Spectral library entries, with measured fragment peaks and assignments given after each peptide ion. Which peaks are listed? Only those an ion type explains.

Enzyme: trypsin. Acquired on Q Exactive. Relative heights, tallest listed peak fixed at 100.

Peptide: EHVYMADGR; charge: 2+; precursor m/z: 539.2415
[
* 110.07,"52.5" <H immonium>
* 136.08,"11.1" <Y immonium>
* 158.09,"8.4" <y1-17>
* 175.12,"13.1" <y1>
* 215.11,"5.9" <y2-17>
* 232.14,"100.0" <y2>
* 239.11,"5.1" <a2>
* 249.10,"93.9" <b2-18>
* 267.11,"80.0" <b2>
* 330.14,"3.5" <y3-17>
* 347.17,"3.9" <y3>
* 348.17,"19.9" <b3-18>
* 366.18,"22.7" <b3>
* 418.20,"5.4" <y4>
* 549.24,"16.8" <y5>
* 712.30,"73.5" <y6>
* 811.38,"61.3" <y7>
]
Assignment confidence: 0.99